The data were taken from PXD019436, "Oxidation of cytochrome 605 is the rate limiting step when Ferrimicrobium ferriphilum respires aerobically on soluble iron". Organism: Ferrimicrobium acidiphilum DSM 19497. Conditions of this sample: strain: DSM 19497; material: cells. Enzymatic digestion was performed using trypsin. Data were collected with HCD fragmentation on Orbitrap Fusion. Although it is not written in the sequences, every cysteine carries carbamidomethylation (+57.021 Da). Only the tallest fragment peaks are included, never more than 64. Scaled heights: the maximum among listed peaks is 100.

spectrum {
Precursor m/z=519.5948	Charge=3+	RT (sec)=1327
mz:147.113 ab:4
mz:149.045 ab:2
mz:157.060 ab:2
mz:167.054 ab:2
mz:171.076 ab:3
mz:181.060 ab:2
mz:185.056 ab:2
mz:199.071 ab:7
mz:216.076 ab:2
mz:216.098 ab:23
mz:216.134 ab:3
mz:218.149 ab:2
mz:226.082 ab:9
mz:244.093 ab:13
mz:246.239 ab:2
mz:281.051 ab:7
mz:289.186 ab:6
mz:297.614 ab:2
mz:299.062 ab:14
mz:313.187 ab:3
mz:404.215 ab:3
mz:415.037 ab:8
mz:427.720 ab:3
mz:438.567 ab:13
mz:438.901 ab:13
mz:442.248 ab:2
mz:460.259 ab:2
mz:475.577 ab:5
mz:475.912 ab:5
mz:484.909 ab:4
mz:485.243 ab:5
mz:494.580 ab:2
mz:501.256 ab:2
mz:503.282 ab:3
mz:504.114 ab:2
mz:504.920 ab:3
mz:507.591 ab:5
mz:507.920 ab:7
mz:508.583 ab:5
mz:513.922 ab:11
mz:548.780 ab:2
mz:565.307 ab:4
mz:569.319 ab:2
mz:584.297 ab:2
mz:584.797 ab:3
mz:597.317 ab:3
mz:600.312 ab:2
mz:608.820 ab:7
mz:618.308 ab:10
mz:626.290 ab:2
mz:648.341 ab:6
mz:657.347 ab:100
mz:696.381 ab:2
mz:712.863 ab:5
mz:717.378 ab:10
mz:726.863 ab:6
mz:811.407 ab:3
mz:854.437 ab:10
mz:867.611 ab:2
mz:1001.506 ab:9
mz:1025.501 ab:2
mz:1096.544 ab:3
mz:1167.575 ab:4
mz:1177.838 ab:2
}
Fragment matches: [(147.113, "y1+"), (218.149, "y2+"), (289.186, "y3+"), (404.215, "y4+"), (503.282, "y5+"), (618.308, "y6+"), (717.378, "y7+"), (854.437, "y8+"), (427.720, "y8++"), (1001.506, "y9+"), (501.256, "y9++"), (565.307, "y10++"), (608.820, "y11++"), (657.347, "y12++"), (438.567, "y12+++"), (244.093, "b2+"), (600.312, "y11-NH3++"), (648.341, "y12-H2O++"), (712.863, "y13-H2O++"), (226.082, "b2-H2O+"), (626.290, "b11-NH3++"), (216.098, "a2+"), (513.922, "prec-NH3+++"), (216.134, "int SK"), (313.187, "int PSK"), (460.259, "int PSKF"), (597.317, "int PSKFH"), (696.381, "int PSKFHV"), (438.901, "y12+++ isotope")]
Candidate peptides: {"NEPSKFHVDVDAAK": "99%"}
Mods: none
Calculated monoisotopic mass: 1555.7631 Da
Explained intensity: 68%
Bond coverage: 12 of 13
Source protein: Small ribosomal subunit protein bS16 (rpsP, A0A0D8FWM9)
Location: 44-57
Taxon: Ferrimicrobium acidiphilum